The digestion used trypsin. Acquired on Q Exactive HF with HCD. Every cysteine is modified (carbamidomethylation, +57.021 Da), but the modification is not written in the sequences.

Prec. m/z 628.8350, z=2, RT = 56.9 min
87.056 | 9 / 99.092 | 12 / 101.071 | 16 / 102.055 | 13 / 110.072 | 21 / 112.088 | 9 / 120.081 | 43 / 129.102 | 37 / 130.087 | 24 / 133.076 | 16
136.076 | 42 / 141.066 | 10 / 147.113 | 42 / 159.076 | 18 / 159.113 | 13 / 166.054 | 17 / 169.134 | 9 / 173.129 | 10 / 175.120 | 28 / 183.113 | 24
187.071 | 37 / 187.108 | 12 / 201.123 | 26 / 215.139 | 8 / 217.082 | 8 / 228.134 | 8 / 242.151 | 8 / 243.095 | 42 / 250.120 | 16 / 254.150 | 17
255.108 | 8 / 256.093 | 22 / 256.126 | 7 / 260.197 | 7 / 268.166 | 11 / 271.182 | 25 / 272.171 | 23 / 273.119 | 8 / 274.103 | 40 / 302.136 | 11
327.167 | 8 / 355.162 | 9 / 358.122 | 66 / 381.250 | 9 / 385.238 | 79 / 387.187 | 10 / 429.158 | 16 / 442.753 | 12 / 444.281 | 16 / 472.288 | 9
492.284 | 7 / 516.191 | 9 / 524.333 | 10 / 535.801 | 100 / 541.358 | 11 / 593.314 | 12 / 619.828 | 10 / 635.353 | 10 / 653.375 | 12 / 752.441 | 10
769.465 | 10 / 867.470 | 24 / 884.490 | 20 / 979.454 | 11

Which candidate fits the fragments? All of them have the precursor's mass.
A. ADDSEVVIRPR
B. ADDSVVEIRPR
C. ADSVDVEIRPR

ADSVDVEIRPR, listed as C.

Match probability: 99%
Assigned peaks:
| m/z | ion |
|---|---|
| 175.120 | y1 |
| 272.171 | y2 |
| 541.358 | y4 |
| 769.465 | y6 |
| 385.238 | y6 2+ |
| 884.490 | y7 |
| 442.753 | y7 2+ |
| 492.284 | y8 2+ |
| 535.801 | y9 2+ |
| 593.314 | y10 2+ |
| 187.071 | b2 |
| 274.103 | b3 |
| 524.333 | y4-NH3 |
| 653.375 | y5-NH3 |
| 752.441 | y6-NH3 |
| 867.470 | y7-NH3 |
| 256.093 | b3-H2O |
| 355.162 | b4-H2O |
| 159.076 | a2 |
| 619.828 | precursor-H2O 2+ |
| 302.136 | int(DSV) |
| 102.055 | immonium E |
| 112.088 | immonium R-NH3 |